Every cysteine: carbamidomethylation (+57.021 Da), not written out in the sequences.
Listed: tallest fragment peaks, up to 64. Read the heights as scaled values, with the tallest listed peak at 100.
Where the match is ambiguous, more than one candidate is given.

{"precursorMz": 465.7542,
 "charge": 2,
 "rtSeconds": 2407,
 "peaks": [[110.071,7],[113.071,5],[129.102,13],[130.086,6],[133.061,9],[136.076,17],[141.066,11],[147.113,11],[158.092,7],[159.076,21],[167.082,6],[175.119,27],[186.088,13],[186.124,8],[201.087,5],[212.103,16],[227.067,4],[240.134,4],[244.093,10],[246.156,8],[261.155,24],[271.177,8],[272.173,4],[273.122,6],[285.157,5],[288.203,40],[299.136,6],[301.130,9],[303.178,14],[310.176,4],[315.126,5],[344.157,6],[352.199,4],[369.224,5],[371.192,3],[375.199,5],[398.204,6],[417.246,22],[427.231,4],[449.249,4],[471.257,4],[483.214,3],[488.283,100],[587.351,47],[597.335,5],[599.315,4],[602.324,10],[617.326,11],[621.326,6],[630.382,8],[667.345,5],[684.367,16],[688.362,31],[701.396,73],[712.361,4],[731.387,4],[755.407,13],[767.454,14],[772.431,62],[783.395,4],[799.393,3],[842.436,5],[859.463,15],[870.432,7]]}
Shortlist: {"ASANVAELR": "99%"}
Elemental formula: C38H67N13O14; Mass error: +0.9 ppm; Backbone bonds with an ion: 8 of 8; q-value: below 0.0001; From protein: Cilia- and flagella-associated protein 43 (g.10408, A0A1B6FHM7); Measured neutral mass: 929.494 Da; Residues the ladder does not order: none
Annotation:
- b2-H2O, 141.07
- y1-NH3, 158.09
- b2, 159.08
- y1, 175.12
- internal-AN, 186.09
- internal-AE, 201.09
- b3-H2O, 212.10
- y2-NH3, 271.18
- internal-SAN, 273.12
- internal-ANV, 285.16
- y2, 288.20
- b4, 344.16
- y3, 417.25
- y4-NH3, 471.26
- y4, 488.28
- y5, 587.35
- y6-NH3, 684.37
- y6, 701.40
- y7-NH3, 755.41
- y7, 772.43
- y8-NH3, 842.44
- y8, 859.46

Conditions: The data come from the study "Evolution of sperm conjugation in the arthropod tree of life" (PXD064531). Sample conditions: organism: Cuerna striata; material: spermatostyles (pooled from several males); extract: SDS-PAGE gel slice, in-gel tryptic digest; fraction: gel slice 2. The proteins had been digested by trypsin. Instrument = Orbitrap Fusion Lumos.